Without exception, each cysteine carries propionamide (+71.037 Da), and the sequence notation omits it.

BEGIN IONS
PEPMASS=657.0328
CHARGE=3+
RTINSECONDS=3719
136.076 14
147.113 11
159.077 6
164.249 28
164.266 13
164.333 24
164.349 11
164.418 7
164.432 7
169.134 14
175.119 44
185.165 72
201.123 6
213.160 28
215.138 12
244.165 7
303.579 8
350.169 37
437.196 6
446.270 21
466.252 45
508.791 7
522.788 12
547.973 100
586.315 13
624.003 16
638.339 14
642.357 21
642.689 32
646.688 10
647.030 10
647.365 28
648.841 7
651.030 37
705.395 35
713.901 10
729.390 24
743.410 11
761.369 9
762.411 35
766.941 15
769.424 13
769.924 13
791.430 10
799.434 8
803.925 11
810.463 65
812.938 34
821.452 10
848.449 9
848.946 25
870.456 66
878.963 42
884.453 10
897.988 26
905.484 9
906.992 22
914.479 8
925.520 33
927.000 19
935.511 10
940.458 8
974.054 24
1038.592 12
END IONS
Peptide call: VLDSGAPIRIPVGPETLGR with a sodium ion in place of a proton (+21.982 Da); the site is not settled - 0.90
Source protein: ATP synthase F(1) complex catalytic subunit beta, mitochondrial (ATP5F1B, P00829) | Protein positions: 125-143 | Species: Bos taurus
Peak annotations:
185.165,a2
870.456,y17-NH3++
810.463,y16++
466.252,b9++
175.119,y1
878.963,y17++
350.169,b3
651.030,precursor-H2O+++
762.411,b15++
812.938,b16++
925.520,y9
213.160,b2
897.988,b18++
729.390,y7
446.270,y4
927.000,y18-NH3++
766.941,y15++
586.315,y17+++
215.138,int(TL)
1038.592,y10
522.788,b10++
803.925,b16-H2O++
935.511,y18++
914.479,b9-NH3
437.196,b4

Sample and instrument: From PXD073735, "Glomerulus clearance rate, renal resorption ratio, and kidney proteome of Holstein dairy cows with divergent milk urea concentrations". Sample: Bos taurus. The sample: strain: German Holstein; material: kidney cortex and medulla; medium: total mixed ration, 15% crude protein. Cleavage enzyme: trypsin. Data acquired on Q Exactive HF.